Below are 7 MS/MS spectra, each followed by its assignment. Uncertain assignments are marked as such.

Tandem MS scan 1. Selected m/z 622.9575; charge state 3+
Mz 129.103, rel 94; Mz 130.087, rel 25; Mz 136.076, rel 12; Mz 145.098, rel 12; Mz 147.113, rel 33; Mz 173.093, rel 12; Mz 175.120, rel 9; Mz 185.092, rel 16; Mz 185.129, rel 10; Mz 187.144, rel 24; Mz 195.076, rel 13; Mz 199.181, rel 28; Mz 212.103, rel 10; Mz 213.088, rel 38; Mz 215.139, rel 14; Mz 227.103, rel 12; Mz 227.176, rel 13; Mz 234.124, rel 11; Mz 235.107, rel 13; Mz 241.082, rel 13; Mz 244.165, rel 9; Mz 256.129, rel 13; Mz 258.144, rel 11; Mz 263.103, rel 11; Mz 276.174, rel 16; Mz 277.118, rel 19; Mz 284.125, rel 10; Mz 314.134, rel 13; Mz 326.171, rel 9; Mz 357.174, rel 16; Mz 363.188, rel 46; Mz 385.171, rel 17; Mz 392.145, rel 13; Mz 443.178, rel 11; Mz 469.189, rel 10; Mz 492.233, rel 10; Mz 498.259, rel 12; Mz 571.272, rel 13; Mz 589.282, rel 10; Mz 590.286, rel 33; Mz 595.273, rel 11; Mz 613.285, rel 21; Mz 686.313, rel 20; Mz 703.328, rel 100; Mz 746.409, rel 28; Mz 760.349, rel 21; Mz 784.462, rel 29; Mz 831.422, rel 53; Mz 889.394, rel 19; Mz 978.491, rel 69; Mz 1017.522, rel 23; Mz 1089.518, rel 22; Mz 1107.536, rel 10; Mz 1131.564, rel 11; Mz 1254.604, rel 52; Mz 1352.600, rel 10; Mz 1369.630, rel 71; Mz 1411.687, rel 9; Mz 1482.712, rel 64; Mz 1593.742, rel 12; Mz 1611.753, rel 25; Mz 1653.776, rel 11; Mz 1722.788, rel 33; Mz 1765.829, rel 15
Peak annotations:
m/z 147.113: y1 +K
m/z 363.188: y3 +SE
m/z 492.233: y4 +E
m/z 589.282: y5 +P
m/z 703.328: y6 +N
m/z 831.422: y7 +K
m/z 978.491: y8 +F
m/z 1107.536: y9 +E
m/z 1254.604: y10 +F
m/z 1369.630: y11 +D
m/z 1482.712: y12 +I
m/z 1611.753: y13 +E
m/z 1765.829: y15 +AT[Dehydrated]
m/z 173.093: b2 +TA
m/z 256.129: b3 +T[Dehydrated]
m/z 385.171: b4 +E
m/z 498.259: b5 +I
m/z 613.285: b6 +D
m/z 760.349: b7 +F
m/z 889.394: b8 +E
m/z 129.103: y1-H2O
m/z 130.087: y1-NH3
m/z 258.144: y2-H2O
m/z 571.272: y5-H2O
m/z 1089.518: y9-H2O
m/z 1352.600: y11-NH3
m/z 1593.742: y13-H2O
m/z 595.273: b6-H2O
m/z 145.098: a2
m/z 185.092: T[Dehydrated]E-CO internal
m/z 195.076: T[Dehydrated]E-H2O internal
m/z 212.103: NP internal
m/z 213.088: T[Dehydrated]E internal
m/z 227.103: PE internal
m/z 235.107: DF-CO internal
m/z 263.103: DF internal
m/z 277.118: FE internal
m/z 284.125: AT[Dehydrated]E internal
m/z 314.134: PES internal
m/z 326.171: T[Dehydrated]EI internal
m/z 392.145: DFE internal
m/z 443.178: PESE internal
Sequences that fit:
  TAT[Dehydrated]EIDFEFKNPESEK [0.45]
  TATE[Dehydrated]IDFEFKNPESEK [0.35]
  TATEID[Dehydrated]FEFKNPESEK [0.05]
  something unlisted [0.15]
Protein match: Biotin carboxylase (SMACR_09567, A0A8S8ZG96) | Position in protein: 420-435

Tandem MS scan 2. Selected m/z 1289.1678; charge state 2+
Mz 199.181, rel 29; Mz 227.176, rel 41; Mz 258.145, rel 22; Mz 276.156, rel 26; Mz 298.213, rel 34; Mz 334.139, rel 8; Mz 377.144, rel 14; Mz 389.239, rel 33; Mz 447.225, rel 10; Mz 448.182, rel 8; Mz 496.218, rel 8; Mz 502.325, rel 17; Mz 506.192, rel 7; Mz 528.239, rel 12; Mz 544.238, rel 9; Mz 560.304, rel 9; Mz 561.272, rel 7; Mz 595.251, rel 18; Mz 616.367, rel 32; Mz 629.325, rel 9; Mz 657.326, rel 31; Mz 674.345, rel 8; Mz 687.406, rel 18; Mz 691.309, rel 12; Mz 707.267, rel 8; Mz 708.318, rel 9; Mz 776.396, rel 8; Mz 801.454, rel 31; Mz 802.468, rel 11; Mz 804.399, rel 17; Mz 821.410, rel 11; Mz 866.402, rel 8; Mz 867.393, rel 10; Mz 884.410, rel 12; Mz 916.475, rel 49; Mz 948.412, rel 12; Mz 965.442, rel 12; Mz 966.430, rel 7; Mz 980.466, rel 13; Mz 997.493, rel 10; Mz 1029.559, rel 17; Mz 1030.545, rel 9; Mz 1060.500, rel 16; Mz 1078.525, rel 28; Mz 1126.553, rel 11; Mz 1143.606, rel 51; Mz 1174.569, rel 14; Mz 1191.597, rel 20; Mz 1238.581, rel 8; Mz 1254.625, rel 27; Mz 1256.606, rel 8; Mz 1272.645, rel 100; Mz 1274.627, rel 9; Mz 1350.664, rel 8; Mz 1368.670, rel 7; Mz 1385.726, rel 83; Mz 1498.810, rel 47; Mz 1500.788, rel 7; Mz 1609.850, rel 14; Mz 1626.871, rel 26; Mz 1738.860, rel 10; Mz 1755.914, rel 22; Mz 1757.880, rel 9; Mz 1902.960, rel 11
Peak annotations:
m/z 276.156: y2 +EK
m/z 389.239: y3 +I
m/z 502.325: y4 +L
m/z 616.367: y5 +N
m/z 687.406: y6 +A
m/z 801.454: y7 +N
m/z 916.475: y8 +D
m/z 1029.559: y9 +L
m/z 1143.606: y10 +N
m/z 1272.645: y11 +E
m/z 1385.726: y12 +I
m/z 1498.810: y13 +L
m/z 1626.871: y14 +Q
m/z 1755.914: y15 +E
m/z 227.176: b2 +LI
m/z 298.213: b3 +A
m/z 560.304: b5 +FD
m/z 674.345: b6 +N
m/z 1078.525: b9 +FEQ
m/z 1191.597: b10 +L
m/z 258.145: y2-H2O
m/z 1254.625: y11-H2O
m/z 1609.850: y14-NH3
m/z 657.326: b6-NH3
m/z 804.399: b7-NH3
m/z 1060.500: b9-H2O
m/z 1174.569: b10-NH3
m/z 1757.880: b15-H2O
m/z 199.181: a2
m/z 334.139: AFD internal
m/z 377.144: FDN internal
m/z 447.225: IAFD internal
m/z 448.182: AFDN internal
m/z 506.192: DNFE internal
Sequences that fit:
  LIAFDNFEQLIENLDNANLIEK selected as M+1 [0.99]
Modified residues: none | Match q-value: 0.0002 | Protein match: Nucleotide exchange factor Fes1 domain-containing protein (SMACR_04417, A0A8S8ZNA8) | Position in protein: 97-118 | Order taken from the database: F4-D5, E21-K22

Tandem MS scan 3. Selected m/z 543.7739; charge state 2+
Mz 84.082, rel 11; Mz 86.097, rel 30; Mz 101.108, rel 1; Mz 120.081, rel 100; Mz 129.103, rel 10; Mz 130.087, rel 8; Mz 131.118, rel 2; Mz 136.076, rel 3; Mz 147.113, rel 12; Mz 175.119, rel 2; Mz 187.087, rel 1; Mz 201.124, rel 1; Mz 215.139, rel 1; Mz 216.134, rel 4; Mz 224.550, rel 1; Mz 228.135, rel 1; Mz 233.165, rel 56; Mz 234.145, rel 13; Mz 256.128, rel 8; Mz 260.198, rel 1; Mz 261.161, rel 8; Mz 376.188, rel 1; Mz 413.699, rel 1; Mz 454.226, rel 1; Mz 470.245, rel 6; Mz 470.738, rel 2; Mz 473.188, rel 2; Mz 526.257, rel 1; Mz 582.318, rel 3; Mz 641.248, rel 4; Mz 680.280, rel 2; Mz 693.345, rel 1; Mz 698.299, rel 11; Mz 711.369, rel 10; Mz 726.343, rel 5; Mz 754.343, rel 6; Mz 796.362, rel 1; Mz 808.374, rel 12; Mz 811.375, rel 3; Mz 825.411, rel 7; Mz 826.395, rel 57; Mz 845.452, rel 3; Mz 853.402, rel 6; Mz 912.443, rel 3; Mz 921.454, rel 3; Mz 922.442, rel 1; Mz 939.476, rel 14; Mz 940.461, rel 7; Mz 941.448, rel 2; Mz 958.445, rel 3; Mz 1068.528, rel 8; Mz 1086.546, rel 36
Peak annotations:
m/z 147.113: y1 +K
m/z 234.145: y2 +S
m/z 711.369: y6
m/z 826.395: y7 +D
m/z 413.699: y7^2
m/z 939.476: y8 +L
m/z 470.245: y8^2
m/z 261.161: b2 +FL
m/z 376.188: b3 +D
m/z 641.248: b5 +E[Cation:Na]N
m/z 754.343: b6 +L
m/z 853.402: b7 +V
m/z 129.103: y1-H2O
m/z 130.087: y1-NH3
m/z 216.134: y2-H2O
m/z 215.139: y4-NH3^2
m/z 693.345: y6-H2O
m/z 808.374: y7-H2O
m/z 921.454: y8-H2O
m/z 922.442: b8-H2O
m/z 233.165: a2
m/z 726.343: a6
m/z 825.411: a7
m/z 1086.546: precursor
m/z 228.135: NL internal
m/z 84.082: immonium K-NH3
m/z 86.097: immonium L/I
m/z 101.108: immonium K
m/z 120.081: immonium F
Sequences that fit:
  FLDENLVSK with a sodium ion in place of a proton (+21.982 Da) (unlocalised) [0.90]
Protein match: Biotin carboxylase (SMACR_09567, A0A8S8ZG96) | Position in protein: 880-888

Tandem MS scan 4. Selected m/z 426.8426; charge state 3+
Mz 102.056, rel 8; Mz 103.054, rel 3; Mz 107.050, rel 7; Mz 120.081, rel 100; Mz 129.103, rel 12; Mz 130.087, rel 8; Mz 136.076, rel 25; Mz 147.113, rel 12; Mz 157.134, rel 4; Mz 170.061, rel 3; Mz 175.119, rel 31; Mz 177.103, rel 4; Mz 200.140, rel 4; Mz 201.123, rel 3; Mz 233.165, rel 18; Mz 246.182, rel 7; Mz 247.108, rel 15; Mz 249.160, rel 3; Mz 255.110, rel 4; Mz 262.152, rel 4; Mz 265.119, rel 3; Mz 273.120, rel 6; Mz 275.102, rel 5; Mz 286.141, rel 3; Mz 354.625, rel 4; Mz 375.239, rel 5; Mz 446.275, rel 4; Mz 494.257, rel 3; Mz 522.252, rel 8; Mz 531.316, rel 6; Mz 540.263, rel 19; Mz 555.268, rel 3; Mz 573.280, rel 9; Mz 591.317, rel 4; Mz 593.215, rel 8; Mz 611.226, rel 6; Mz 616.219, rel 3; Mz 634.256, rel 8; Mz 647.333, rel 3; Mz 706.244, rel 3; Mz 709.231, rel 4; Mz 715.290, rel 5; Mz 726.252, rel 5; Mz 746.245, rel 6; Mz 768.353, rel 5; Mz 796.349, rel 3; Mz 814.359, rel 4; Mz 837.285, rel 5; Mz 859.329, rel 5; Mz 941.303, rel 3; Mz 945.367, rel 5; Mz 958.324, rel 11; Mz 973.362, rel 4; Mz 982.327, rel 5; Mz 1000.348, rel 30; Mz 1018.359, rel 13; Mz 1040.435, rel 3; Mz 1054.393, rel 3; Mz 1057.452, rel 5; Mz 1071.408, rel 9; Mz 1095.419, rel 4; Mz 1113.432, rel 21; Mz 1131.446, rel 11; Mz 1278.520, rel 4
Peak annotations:
m/z 175.119: y1 +R
m/z 573.280: y4 +PWD
m/z 726.252: y5 +D[Cation:Ca]
m/z 1018.359: y7 +YE
m/z 1131.446: y8 +L
m/z 706.244: b5
m/z 273.120: y2-NH3
m/z 555.268: y4-H2O
m/z 709.231: y5-NH3
m/z 354.625: y5-H2O^2
m/z 837.285: y6-H2O
m/z 1000.348: y7-H2O
m/z 1113.432: y8-H2O
m/z 233.165: a2
m/z 1278.520: precursor
m/z 102.056: immonium E
m/z 120.081: immonium F
m/z 136.076: immonium Y
Sequences that fit:
  FLYEDPWDR plus a calcium ion in place of two protons (+37.947 Da), site not determined [0.90]
Protein match: Pyruvate carboxylase (SMACR_05967, A0A8S8ZUM7) | Position in protein: 591-599

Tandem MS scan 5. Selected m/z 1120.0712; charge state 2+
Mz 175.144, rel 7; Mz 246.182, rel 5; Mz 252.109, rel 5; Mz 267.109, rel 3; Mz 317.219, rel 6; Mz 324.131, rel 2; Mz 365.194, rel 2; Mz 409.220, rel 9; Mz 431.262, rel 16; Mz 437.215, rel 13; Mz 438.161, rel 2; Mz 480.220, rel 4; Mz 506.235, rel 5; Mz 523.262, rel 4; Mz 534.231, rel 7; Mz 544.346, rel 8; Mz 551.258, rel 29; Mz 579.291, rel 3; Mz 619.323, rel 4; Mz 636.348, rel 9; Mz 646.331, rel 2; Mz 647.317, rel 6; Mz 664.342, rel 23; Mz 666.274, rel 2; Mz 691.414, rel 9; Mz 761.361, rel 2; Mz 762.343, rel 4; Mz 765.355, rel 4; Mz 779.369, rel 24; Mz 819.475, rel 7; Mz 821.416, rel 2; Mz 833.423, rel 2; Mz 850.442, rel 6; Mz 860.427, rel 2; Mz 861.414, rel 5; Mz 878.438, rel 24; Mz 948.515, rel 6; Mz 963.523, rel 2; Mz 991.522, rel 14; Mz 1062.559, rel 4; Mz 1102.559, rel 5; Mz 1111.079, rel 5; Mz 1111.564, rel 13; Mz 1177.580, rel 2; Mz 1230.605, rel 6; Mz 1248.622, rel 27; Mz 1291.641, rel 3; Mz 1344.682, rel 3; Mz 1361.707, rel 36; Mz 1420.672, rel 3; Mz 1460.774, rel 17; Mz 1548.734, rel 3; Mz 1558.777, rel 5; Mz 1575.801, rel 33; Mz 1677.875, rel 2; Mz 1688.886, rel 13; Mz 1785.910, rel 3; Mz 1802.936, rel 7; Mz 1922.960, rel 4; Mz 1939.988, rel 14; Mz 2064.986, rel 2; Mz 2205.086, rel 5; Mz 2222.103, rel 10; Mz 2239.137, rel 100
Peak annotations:
m/z 664.342: y6
m/z 779.369: y7 +D
m/z 878.438: y8 +V
m/z 991.522: y9 +L
m/z 1248.622: b11
m/z 1361.707: b12 +L
m/z 1460.774: b13 +V
m/z 1575.801: b14 +D
m/z 2064.986: b19
m/z 646.331: y6-H2O
m/z 647.317: y6-NH3
m/z 761.361: y7-H2O
m/z 762.343: y7-NH3
m/z 860.427: y8-H2O
m/z 861.414: y8-NH3
m/z 1922.960: y17-H2O
m/z 636.348: b6-H2O
m/z 1230.605: b11-H2O
m/z 1344.682: b12-NH3
m/z 1558.777: b14-NH3
m/z 948.515: b18-H3PO4^2
m/z 1111.079: precursor-H2O^2
m/z 1111.564: precursor-NH3^2
Sequences that fit:
  NAIRAQS[Phospho]EIKGLVDSHPPAR [0.30]
  something unlisted [0.70]

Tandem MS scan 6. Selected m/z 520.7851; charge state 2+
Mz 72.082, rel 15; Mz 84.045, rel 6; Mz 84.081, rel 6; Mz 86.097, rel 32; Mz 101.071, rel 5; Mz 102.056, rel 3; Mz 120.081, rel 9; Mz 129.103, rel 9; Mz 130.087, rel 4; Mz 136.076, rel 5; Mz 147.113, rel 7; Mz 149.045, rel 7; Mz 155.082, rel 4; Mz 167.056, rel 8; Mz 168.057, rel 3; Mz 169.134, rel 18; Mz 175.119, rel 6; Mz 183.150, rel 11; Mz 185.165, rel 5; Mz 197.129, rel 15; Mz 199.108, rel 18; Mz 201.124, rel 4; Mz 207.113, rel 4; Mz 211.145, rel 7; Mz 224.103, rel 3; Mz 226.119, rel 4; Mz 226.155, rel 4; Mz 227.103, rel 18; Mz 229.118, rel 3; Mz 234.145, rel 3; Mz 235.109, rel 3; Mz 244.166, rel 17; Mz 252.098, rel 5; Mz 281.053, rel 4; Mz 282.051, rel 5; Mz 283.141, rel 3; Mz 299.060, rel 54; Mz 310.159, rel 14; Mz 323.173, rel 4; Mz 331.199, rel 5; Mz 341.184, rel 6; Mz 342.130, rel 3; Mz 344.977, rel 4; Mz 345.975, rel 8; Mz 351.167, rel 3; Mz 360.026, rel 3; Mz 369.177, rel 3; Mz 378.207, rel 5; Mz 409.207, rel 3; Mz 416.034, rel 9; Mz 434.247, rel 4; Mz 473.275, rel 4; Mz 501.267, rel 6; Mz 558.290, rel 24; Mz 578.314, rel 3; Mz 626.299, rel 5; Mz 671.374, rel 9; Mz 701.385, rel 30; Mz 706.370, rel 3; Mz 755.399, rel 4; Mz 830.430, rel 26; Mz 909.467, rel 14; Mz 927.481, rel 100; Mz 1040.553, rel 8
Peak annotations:
m/z 147.113: y1 +K
m/z 244.166: y2 +P
m/z 501.267: y5 +AAS[Formyl]
m/z 701.385: y7 +SL
m/z 830.430: y8 +E
m/z 927.481: y9 +P
m/z 211.145: b2 +LP
m/z 129.103: y1-H2O
m/z 130.087: y1-NH3
m/z 226.155: y2-H2O
m/z 341.184: y3-H2O
m/z 909.467: y9-H2O
m/z 409.207: b4-H2O
m/z 183.150: a2
m/z 199.108: PE-CO internal
m/z 201.124: SL internal
m/z 227.103: PE internal
m/z 84.045: immonium E-H2O
m/z 84.081: immonium K-NH3
m/z 86.097: immonium L/I
m/z 102.056: immonium E
Sequences that fit:
  LPESLAAS[Formyl]PK [0.40]
  LPES[Formyl]LAASPK [0.30]
  something unlisted [0.30]

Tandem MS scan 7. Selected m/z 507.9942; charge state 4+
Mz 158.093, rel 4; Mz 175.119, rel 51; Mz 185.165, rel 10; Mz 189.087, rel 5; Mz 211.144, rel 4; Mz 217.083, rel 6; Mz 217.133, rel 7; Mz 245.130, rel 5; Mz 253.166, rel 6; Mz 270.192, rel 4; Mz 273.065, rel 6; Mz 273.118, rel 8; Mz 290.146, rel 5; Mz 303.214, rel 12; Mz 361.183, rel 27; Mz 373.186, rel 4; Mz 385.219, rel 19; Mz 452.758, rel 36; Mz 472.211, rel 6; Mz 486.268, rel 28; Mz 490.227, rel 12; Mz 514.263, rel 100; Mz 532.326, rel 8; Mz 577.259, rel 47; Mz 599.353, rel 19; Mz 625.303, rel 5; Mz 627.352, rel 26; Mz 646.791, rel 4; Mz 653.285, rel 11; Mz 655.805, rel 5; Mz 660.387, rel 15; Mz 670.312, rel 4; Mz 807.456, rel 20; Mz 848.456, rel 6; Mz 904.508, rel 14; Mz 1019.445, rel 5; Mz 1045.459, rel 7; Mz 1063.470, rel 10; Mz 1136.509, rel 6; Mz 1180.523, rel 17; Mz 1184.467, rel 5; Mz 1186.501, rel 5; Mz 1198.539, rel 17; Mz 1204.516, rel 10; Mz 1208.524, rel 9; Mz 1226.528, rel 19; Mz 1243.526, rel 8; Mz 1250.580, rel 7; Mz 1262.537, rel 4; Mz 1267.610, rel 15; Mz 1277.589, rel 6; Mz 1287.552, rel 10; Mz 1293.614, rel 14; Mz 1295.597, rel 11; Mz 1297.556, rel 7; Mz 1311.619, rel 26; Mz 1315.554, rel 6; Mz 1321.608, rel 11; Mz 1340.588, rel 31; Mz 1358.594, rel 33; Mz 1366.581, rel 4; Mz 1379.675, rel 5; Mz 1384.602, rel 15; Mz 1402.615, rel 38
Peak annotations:
m/z 175.119: y1 +R
m/z 290.146: y2 +D
m/z 361.183: y3 +A
m/z 490.227: y4 +E
m/z 577.259: y5 +S
m/z 1204.516: y10
m/z 653.285: y11^2 +T
m/z 1402.615: y12 +P
m/z 270.192: b2 +LR
m/z 385.219: b3 +D
m/z 514.263: b4 +E
m/z 627.352: b5 +I
m/z 1063.470: b9
m/z 1226.528: b10 +Y
m/z 670.312: b11^2 +L
m/z 158.093: y1-NH3
m/z 273.118: y2-NH3
m/z 472.211: y4-H2O
m/z 1186.501: y10-H2O
m/z 1287.552: y11-H2O
m/z 1384.602: y12-H2O
m/z 253.166: b2-NH3
m/z 1045.459: b9-H2O
m/z 1208.524: b10-H2O
m/z 1321.608: b11-H2O
m/z 486.268: a4
m/z 599.353: a5
m/z 1198.539: a10
m/z 189.087: SE-CO internal
m/z 211.144: IP internal
m/z 217.083: SE internal
Sequences that fit:
  LRDEIPTAEYLISEADR plus a calcium ion in place of two protons (+37.947 Da), site not determined [0.90]
Protein match: Biotin carboxylase (SMACR_09567, A0A8S8ZG96) | Position in protein: 1365-1381

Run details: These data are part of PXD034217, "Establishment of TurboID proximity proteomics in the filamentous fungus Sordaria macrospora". Species: Sordaria macrospora. Mycelium ground in liquid nitrogen, lysed, SDS-denatured; biotinylated proteins enriched on Strep-Tactin Sepharose, short SDS-PAGE, in-gel trypsin digest, C18 StageTips; nanoLC C18 50 cm, Q Exactive HF, HCD, label-free quantification (MaxQuant). Protease used: trypsin. MS used: Q Exactive HF. Where isotope peaks gave a fragment's charge, it was converted to its singly charged m/z.